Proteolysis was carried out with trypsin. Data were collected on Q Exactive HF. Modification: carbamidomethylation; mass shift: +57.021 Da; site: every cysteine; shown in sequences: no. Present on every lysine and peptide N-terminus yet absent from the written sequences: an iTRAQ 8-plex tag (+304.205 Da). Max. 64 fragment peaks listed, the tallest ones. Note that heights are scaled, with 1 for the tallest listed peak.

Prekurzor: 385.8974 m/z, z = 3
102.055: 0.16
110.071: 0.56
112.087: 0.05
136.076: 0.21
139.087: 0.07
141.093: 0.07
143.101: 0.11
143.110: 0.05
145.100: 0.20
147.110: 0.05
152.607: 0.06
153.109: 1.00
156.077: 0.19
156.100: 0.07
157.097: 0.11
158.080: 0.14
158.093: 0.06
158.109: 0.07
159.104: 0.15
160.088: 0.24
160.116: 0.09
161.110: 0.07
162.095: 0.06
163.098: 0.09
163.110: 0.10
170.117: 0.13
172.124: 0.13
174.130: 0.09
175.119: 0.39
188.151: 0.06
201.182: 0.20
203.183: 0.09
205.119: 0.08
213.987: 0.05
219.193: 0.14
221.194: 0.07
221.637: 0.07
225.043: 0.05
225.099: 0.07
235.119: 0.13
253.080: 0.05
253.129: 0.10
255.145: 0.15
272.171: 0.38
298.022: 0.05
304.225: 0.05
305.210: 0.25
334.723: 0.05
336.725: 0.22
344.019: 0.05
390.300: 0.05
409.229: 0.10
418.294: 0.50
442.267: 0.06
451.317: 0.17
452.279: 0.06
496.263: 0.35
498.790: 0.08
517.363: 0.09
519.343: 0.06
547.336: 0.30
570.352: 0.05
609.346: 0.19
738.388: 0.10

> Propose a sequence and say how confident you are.
LELSHPR (confidence 99%)

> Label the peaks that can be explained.
- 102.055: immonium E
- 110.071: immonium H
- 112.087: immonium R-NH3
- 158.093: y_1-NH3
- 175.119: y_1
- 205.119: y_3++
- 255.145: y_2-NH3
- 272.171: y_2
- 305.210: tag ion
- 390.300: a_1
- 409.229: y_3
- 418.294: b_1
- 496.263: y_4
- 519.343: a_2
- 547.336: b_2
- 609.346: y_5
- 738.388: y_6